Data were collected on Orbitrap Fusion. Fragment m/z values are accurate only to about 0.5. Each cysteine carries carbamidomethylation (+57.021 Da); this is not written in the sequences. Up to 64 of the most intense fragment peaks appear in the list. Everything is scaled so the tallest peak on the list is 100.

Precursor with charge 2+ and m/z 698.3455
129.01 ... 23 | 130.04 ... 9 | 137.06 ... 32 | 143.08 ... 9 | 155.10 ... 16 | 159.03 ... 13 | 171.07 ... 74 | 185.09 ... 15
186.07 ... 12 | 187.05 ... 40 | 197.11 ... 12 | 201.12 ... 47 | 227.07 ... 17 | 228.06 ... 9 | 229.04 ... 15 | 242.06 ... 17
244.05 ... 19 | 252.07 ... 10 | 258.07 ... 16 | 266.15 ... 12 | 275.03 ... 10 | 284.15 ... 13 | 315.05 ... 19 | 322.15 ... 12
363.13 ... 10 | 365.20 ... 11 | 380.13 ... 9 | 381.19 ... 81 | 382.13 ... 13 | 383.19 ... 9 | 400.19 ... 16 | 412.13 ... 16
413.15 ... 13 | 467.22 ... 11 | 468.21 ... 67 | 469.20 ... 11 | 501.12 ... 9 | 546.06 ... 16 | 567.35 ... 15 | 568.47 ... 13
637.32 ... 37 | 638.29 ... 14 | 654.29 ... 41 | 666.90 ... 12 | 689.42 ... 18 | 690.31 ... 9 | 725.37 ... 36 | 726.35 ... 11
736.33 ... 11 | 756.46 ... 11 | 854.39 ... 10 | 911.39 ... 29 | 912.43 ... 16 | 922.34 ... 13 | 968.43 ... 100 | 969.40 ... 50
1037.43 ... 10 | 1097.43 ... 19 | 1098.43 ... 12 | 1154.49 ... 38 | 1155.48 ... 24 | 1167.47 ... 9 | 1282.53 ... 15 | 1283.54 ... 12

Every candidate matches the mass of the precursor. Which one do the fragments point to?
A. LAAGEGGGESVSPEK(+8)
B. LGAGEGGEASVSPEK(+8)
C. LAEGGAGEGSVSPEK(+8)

B - LGAGEGGEASVSPEK(+8). How many b and y ions does each candidate match? 8 for A, 16 for B and 9 for C.

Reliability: near certain, 99%
Explained peaks: y1-H2O at 137.06; a2 at 143.08; y1 at 155.10; b2 at 171.07; b3 at 242.06; y2-H2O at 266.15; y2 at 284.15; y3-H2O or y7++ at 363.13; y3 at 381.19; y3 13C at 382.13; a5 at 400.19; b6-H2O at 467.22; y4 at 468.21; y4 13C at 469.20; y5 at 567.35; y6-NH3 at 637.32; y6-NH3 13C at 638.29; y6 at 654.29; p-H2O++ at 689.42; y7 at 725.37; y7 13C at 726.35; y8 at 854.39; y9 at 911.39; y9 13C at 912.43; y10 at 968.43; y10 13C at 969.40; y11 at 1097.43; y11 13C at 1098.43; y12 at 1154.49; y12 13C at 1155.48; y14 at 1282.53; y14 13C at 1283.54